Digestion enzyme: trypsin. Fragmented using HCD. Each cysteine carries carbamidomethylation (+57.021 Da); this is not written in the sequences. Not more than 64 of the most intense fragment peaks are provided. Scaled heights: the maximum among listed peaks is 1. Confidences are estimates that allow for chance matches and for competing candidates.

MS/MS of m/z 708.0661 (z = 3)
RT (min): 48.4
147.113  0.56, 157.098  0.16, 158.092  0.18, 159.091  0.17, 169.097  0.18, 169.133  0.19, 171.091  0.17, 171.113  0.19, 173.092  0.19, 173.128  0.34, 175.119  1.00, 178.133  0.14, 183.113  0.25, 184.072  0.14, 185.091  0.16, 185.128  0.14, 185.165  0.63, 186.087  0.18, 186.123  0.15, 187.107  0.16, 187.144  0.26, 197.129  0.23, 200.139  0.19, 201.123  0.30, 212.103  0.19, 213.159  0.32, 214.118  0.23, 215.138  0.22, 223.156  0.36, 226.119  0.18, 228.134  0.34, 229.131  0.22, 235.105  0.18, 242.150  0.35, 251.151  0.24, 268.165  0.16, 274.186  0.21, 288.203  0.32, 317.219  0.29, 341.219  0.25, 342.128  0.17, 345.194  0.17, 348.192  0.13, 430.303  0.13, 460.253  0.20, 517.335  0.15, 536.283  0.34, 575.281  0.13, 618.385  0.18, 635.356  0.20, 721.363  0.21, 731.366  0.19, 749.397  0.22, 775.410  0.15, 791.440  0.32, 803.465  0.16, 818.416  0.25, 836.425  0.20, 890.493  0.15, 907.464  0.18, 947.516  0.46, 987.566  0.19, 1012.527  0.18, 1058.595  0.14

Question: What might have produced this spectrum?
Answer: LVQIEHALTAVGSGQTSLGIK [0.99]

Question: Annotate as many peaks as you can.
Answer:
ion	m/z
y1	147.113
a2	185.165
b2	213.159
internal AVG	228.134
y3	317.219
b3	341.219
y4	430.303
y5	517.335
y6	618.385
b7	791.440
y8	803.465
y9	890.493
y10	947.516
b9-18	987.566
b10-18	1058.595

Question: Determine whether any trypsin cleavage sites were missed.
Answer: There are none.

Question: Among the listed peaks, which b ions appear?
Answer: b2, b3 and b7.

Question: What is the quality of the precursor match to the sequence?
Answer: Expected m/z 708.0671; deviation -1.4 ppm.

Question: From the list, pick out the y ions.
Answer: y1, y3, y4, y5, y6, y8, y9 and y10.